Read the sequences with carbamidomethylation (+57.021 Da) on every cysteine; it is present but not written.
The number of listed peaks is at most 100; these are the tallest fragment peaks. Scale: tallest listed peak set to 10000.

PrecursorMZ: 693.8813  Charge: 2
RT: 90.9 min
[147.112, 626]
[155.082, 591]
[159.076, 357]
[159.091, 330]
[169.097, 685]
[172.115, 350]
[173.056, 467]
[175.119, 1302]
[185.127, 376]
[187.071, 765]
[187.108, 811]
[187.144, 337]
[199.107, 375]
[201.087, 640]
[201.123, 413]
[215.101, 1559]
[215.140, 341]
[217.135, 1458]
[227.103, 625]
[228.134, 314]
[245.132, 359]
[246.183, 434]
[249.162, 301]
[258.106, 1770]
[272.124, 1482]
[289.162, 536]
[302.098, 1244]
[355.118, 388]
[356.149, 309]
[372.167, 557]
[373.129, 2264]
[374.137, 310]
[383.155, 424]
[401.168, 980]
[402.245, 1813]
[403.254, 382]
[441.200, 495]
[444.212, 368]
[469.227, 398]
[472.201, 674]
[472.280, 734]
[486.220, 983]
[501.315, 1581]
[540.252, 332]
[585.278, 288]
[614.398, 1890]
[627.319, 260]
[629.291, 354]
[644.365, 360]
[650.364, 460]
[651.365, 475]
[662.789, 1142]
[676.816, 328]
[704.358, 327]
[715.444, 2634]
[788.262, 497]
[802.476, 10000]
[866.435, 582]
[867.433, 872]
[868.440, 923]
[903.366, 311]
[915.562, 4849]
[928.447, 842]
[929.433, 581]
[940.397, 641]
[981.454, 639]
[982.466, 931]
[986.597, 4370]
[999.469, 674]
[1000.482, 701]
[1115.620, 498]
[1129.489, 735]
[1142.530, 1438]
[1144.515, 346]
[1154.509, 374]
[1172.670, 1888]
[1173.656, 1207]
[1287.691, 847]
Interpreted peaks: 175.12 [y1 +R] | 289.16 [y2 +N] | 402.25 [y3 +L] | 501.32 [y4 +V] | 614.40 [y5 +L] | 715.44 [y6 +T] | 802.48 [y7 +S] | 915.56 [y8 +L] | 986.60 [y9 +A] | 1172.67 [y11 +GE] | 1287.69 [y12 +D] | 215.10 [b2 +VD] | 272.12 [b3 +G] | 401.17 [b4 +E] | 472.20 [b5 +A] | 585.28 [b6 +L] | 383.16 [b4-H2O] | 868.44 [b9-H2O] | 187.11 [a2] | 159.08 [int(GE-CO)] | 173.06 [int(DG)] | 185.13 [int(AL)] | 187.07 [int(GE)] | 187.14 [int(TL-CO)] | 201.09 [int(EA)] | 201.12 [int(LS)] | 215.14 [int(TL)] | 228.13 [int(LN)] | 258.11 [int(GEA)] | 302.10 [int(DGE)]
Likeliest peptide: VDGEALSTLVLNR (confidence 99%)
Modifications: none
Elemental formula: C59H103N17O21
Calculated mass: 1385.7514 Da
Error: -2.4 ppm
Intensity explained: 61%
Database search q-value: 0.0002
Observed mass: 1385.748 Da
Specificity: one end was not made by the enzyme

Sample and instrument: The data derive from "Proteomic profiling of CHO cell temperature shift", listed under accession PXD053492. The sample was sourced from Cricetulus griseus. Recorded for this sample: strain: CHO-K1 (monoclonal antibody producing); material: cells; medium: SFM-II; treatment: 37 °C (no shift). The digestion used trypsin. Spectra were acquired by HCD fragmentation; the instrument was Orbitrap Eclipse.